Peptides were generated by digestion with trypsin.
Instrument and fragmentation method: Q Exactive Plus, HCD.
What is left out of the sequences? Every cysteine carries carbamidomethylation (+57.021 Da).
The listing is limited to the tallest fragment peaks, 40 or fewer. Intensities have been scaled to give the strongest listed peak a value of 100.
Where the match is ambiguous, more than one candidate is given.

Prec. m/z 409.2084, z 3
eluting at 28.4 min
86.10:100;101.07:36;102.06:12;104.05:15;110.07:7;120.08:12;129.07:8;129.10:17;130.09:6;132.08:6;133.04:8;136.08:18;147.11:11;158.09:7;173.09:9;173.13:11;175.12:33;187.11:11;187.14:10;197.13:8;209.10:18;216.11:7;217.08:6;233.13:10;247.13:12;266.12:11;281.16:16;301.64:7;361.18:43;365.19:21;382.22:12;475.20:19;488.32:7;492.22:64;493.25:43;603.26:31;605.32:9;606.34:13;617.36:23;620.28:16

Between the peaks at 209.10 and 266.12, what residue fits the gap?
With a residue mass of 57.02, glycine (G) matches the gap of 57.02.

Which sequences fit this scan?
AHGVQLQMGER
Certainty: 0.99
Alternatives: -

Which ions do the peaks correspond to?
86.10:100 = immonium L/I;101.07:36 = immonium Q;102.06:12 = immonium E;104.05:15 = immonium M;110.07:7 = immonium H;120.08:12 = ?;129.07:8 = ?;129.10:17 = ?;130.09:6 = ?;132.08:6 = ?;133.04:8 = ?;136.08:18 = ?;147.11:11 = ?;158.09:7 = y1-NH3;173.09:9 = ?;173.13:11 = ?;175.12:33 = y1;187.11:11 = ?;187.14:10 = ?;197.13:8 = ?;209.10:18 = b2;216.11:7 = ?;217.08:6 = ?;233.13:10 = ?;247.13:12 = b5 2+;266.12:11 = b3;281.16:16 = ?;301.64:7 = y5-H2O 2+;361.18:43 = y3;365.19:21 = b4;382.22:12 = ?;475.20:19 = ?;488.32:7 = ?;492.22:64 = y4;493.25:43 = b5;603.26:31 = y5-NH3;605.32:9 = ?;606.34:13 = b6;617.36:23 = ?;620.28:16 = y5

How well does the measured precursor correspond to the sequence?
Error 0.0 ppm vs. calculated m/z 409.2084.

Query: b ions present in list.
b2, b3, b4, b5 and b6.

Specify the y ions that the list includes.
y1, y3, y4 and y5.

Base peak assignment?
m/z 86.10 represents immonium L/I, namely the immonium ion of leucine or isoleucine.